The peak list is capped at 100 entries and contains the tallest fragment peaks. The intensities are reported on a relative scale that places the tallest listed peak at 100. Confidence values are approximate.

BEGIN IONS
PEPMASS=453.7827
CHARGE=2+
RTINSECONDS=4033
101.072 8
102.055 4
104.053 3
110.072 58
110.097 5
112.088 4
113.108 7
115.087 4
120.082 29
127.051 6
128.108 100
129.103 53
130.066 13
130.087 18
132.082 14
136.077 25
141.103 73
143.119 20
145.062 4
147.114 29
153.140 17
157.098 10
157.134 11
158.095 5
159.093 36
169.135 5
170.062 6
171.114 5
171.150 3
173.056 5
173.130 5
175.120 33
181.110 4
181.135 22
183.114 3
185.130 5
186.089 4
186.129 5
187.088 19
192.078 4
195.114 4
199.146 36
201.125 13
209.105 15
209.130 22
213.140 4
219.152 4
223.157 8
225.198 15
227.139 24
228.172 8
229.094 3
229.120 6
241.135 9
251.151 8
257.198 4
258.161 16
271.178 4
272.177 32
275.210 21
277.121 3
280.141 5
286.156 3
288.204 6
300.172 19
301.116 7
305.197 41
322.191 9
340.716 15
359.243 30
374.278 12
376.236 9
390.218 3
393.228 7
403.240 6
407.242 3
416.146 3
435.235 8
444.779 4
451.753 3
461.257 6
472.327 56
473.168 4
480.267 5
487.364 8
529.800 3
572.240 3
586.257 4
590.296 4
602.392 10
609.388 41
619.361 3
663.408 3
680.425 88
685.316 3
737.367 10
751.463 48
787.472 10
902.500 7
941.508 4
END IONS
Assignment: [Acetyl]-LAAHIALR, 85%
Mods: acetylation on the N-terminus; Calculated monoisotopic mass: 905.5447 Da; Intensity explained: 49%; Backbone bonds with an ion: 7 of 7; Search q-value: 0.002; Source protein: LRP16 protein (732954, Q1HPZ5); Position in protein: 229-236; Species: Bombyx mori; Stretches of unproven order: none
Ions assigned: 110.07: imm. H, 112.09: imm. R-NH3, 128.11: a1+, 157.13: internal-IA-CO, 158.10: y1-NH3+, 175.12: y1+, 181.11: internal-AH-CO, 185.13: internal-IA, 199.15: a2+, 209.11: internal-AH, 209.13: b2-H2O+, 223.16: internal-HI-CO, 227.14: b2+, 251.15: internal-HI, 271.18: y2-NH3+, 280.14: internal-AAH, 288.20: y2+, 305.20: y5++, 322.19: internal-AHI, 340.72: y6++, 359.24: y3+, 376.24: y7++, 393.23: internal-AAHI, 407.24: a4+, 435.24: b4+, 444.78: p-H2O++, 472.33: y4+, 609.39: y5+, 619.36: b6+, 680.43: y6+, 751.46: y7+

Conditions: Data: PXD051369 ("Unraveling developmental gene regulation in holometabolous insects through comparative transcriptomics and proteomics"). Organism of origin: Bombyx mori. The sample: material: whole animal; time: egg, freshly laid (white); stage: egg. Peptides were produced with trypsin as the protease. The fragmentation method was HCD, and the measurements were made on Orbitrap Exploris 480.